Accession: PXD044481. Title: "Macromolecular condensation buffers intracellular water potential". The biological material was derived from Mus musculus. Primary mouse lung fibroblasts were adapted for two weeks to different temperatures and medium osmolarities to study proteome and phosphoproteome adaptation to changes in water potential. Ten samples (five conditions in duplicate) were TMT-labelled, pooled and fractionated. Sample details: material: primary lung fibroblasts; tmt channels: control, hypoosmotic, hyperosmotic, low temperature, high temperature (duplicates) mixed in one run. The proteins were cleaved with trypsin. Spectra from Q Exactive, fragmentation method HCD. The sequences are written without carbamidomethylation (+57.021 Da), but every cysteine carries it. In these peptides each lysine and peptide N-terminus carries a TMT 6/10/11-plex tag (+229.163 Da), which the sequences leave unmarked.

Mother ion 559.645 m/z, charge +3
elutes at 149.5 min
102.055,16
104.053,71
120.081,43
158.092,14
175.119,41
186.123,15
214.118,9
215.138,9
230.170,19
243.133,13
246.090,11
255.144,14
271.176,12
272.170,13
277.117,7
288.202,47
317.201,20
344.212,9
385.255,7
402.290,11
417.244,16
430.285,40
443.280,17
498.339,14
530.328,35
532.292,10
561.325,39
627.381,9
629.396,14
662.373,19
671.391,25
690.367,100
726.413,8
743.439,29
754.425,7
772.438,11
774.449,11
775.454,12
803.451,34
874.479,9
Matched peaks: 102.055 (imm. E); 104.053 (imm. M); 158.092 (y1-NH3); 175.119 (y1); 186.123 (int(NV-CO)); 214.118 (int(NV)); 215.138 (int(EL-CO)); 230.170 (intact tag); 243.133 (int(EL)); 246.090 (int(MN)); 271.176 (y2-NH3); 288.202 (y2); 317.201 (b1); 402.290 (a2); 417.244 (y3); 430.285 (b2); 530.328 (y4); 561.325 (b3); 629.396 (y5); 662.373 (a4); 690.367 (b4); 726.413 (y6-NH3); 743.439 (y6); 775.454 (a5); 803.451 (b5); 874.479 (y7)
Putative IDs:
#1 SIMELMNVLELR | 99%
Mods: only the fixed ones | Stretches of unproven order: none